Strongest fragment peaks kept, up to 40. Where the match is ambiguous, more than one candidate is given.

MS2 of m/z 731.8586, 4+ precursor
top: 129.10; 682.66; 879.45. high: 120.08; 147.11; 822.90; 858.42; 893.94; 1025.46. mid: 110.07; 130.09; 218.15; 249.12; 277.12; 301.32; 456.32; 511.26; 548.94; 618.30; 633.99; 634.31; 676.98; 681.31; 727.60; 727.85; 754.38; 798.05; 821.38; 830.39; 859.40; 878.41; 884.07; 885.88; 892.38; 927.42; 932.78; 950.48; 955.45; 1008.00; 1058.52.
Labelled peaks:
* 147.11 = y1
* 218.15 = y2
* 879.45 = y8
* 754.38 = y13++
* 822.90 = y14++
* 548.94 = y14+++
* 858.42 = y15++
* 893.94 = y16++
* 950.48 = y17++
* 633.99 = y17+++
* 1008.00 = y18++
* 1058.52 = y19++
* 932.78 = y24+++
* 1025.46 = b8
* 682.66 = b17+++
* 830.39 = b21+++
* 129.10 = y1-H2O
* 130.09 = y1-NH3
* 634.31 = y6-NH3
* 727.60 = prec-NH3++++
* 277.12 = internal-FE
* 110.07 = immonium H
* 120.08 = immonium F
* 727.85 = prec-NH3++++ M+1
Top candidate: KFEEFQTDLAAHEERVN[Deamidated]EVSQFAAK
ID confidence: 85%
Formula: C129H194N34O44 | Mass error: +2.2 ppm | Intensity explained: 78% | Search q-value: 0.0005 | From protein: Spectrin alpha chain, non-erythrocytic 1 (Sptan1, P16546) | Observed mass: 2923.405 Da | Residues the ladder does not order: F2-Q6, E13-N17, E18-Q21, F22-A23

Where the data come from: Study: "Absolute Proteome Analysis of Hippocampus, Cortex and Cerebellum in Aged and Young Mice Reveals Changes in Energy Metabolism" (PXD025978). Material from Mus musculus was analysed. Conditions of this sample: strain: C57BL/10J; extract: SDS lysate, MED FASP LysC and trypsin digest. Protein cleavage by trypsin. Spectra were recorded on Q Exactive HF using HCD fragmentation.